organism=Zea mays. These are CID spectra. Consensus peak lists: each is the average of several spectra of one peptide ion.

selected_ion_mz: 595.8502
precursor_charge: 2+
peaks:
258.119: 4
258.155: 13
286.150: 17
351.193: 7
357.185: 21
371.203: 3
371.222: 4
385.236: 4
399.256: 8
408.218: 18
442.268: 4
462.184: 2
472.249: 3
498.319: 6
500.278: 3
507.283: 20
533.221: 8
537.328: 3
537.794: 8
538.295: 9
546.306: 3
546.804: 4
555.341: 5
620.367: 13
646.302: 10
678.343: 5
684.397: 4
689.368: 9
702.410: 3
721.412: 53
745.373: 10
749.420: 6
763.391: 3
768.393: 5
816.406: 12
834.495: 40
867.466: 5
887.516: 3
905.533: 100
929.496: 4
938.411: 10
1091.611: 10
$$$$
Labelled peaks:
258.119	int(WA)
258.155	a2
286.150	b2
351.193	y3
357.185	b3
371.203	int(WAI)
371.222	int(TLVG)
399.256	int(AITL)
408.218	y4
472.249	int(WAIT)
507.283	y5
537.794	y10-NH3++
538.295	y10-NH3++ M+1
546.306	y10++
546.804	y10++ M+1
620.367	y6
684.397	b6
721.412	y7
834.495	y8
887.516	y9-H2O
905.533	y9
1091.611	y10
Assignment: VWAITLVGFGK
Estimated confidence: firm
Close rivals: none found
Chemical formula: C59H91N13O13 | Explained intensity: 76% | Stretches of unproven order: F9-K11